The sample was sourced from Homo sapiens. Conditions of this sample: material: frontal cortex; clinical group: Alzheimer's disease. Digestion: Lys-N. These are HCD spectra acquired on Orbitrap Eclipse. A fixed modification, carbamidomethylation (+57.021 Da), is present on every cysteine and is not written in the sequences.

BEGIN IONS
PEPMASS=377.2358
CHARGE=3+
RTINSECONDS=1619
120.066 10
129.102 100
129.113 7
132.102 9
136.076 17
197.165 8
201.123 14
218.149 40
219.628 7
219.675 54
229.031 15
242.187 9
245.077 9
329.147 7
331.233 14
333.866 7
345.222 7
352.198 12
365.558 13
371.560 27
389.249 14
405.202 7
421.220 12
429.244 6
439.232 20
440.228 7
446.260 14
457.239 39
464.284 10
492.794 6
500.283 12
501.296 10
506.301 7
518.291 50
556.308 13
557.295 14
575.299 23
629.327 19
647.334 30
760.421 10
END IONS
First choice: KKLLEERTL (prob. 99%)
Modified residues: none | Elemental formula: C50H92N14O15 | Calculated monoisotopic mass: 1128.6867 Da | Error: -1.0 ppm | Share of listed intensity explained: 43% | Bond coverage: 7 of 8 | Protein match: Rho-associated protein kinase 2 (ROCK2, O75116) | Organism: Homo sapiens
Labelled peaks: 129.102 b2²⁺; 129.113 immonium R; 132.102 y1; 242.187 b4²⁺; 371.560 p-NH3³⁺; 389.249 y3; 492.794 y8-NH3²⁺; 500.283 y4-H2O; 501.296 y8²⁺; 518.291 y4; 629.327 y5-H2O; 647.334 y5; 760.421 y6
Likely co-fragmented peptide: KGPSSVEDIKA (3+), giving 218.149 y2; 331.233 y3; 446.260 y4; 457.239 b5; 556.308 b6; 575.299 y5